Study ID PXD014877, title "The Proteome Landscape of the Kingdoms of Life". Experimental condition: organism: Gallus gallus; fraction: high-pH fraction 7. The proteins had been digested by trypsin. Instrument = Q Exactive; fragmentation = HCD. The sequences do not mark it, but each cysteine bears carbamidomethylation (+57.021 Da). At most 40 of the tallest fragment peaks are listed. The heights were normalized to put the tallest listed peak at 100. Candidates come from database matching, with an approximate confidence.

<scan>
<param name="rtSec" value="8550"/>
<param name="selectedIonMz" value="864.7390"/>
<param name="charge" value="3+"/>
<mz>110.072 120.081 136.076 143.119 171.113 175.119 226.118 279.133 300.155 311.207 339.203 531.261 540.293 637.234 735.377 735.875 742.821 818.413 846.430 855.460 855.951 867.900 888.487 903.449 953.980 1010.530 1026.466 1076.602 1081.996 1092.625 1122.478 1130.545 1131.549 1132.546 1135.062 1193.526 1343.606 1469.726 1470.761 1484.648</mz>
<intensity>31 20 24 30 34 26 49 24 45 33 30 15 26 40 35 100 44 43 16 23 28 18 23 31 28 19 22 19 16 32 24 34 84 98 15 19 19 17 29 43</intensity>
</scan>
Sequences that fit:
- GIEIQWMHIPGHAGFQGNEEADR, probability 0.90
Modified residues: none | Calculated mass: 2591.1976 Da | Explained intensity: 35% | Bond coverage: 8 of 22 | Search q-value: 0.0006 | Precursor neutral mass: 2591.195 Da
Fragment annotation:
175.119  y1
1122.478  y10
1193.526  y11
1484.648  y14
742.821  y14^2+
867.900  y16^2+
1026.466  y18^2+
171.113  b2
300.155  b3
735.875  b13^2+
143.119  a2
110.072  immonium H
120.081  immonium F